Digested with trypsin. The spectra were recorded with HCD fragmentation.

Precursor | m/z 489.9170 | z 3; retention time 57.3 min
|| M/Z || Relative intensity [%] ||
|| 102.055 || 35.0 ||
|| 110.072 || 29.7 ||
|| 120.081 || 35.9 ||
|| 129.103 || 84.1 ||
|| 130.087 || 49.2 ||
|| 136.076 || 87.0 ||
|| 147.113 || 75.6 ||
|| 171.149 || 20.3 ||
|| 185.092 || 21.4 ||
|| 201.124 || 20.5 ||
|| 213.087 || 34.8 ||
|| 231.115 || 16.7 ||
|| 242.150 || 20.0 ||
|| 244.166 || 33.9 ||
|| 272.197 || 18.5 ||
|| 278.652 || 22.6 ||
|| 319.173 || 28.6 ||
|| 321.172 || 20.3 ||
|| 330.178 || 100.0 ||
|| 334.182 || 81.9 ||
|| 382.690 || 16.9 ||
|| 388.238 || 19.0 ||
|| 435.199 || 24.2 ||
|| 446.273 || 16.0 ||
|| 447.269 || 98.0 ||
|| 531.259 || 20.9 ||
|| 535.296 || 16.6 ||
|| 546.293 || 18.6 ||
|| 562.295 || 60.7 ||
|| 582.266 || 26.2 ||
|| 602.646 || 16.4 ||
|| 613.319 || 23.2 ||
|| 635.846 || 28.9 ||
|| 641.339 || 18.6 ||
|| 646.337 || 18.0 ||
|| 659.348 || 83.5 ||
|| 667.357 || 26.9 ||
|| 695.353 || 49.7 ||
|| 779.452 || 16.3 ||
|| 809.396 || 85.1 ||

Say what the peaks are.
y1 +K	147.113
y4 +GSR	447.269
y5 +N[Deamidated]	562.295
y6 +P	659.348
y6^2	330.178
b3 +YDR	435.199
b4 +F	582.266
b5 +L	695.353
b6 +N	809.396
y1-18	129.103
y1-17	130.087
y6-18	641.339
y6-18^2	321.172
a5	667.357
int. PN[Deamidated]-28	185.092
int. PN[Deamidated]	213.087
Imm-F	120.081
Imm-Y	136.076

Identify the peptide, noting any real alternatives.
YDRFLNPN[Deamidated]GSRK, very strong

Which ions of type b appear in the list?
b3, b4, b5 and b6.

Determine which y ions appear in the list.
y1, y4, y5 and y6.